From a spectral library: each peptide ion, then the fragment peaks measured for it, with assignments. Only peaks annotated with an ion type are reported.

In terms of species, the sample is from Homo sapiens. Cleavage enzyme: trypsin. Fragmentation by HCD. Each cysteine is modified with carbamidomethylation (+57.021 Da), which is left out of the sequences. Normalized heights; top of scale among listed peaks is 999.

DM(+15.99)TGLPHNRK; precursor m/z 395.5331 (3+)
199.071	125	b2-64
235.118	23	int. PH
263.068	110	b2
277.661	142	y4^2
317.675	30	y5-17^2
326.188	999	y5^2
374.199	185	parent-64^3
382.728	112	y6^2
411.241	361	y7^2
417.256	227	y3
452.759	182	y8-18^2
461.764	388	y8^2
470.223	31	b5-64
505.259	28	int. PHNR
554.316	243	y4
634.343	65	y5-17
651.368	722	y5
821.471	76	y7
Match confidence: 99%

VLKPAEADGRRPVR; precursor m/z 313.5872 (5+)
185.165	46	a2
213.159	14	b2
247.493	400	y6^3
309.515	30	y8^3
352.527	22	y9^3
370.736	66	y6^2
376.207	41	y10^3
408.558	999	y11^3
451.258	16	y12^3
454.766	15	y8-18^2
484.204	47	int. PAEAD
528.287	22	y9^2
554.802	54	y10-18^2
563.808	41	y10^2
Match confidence: 98%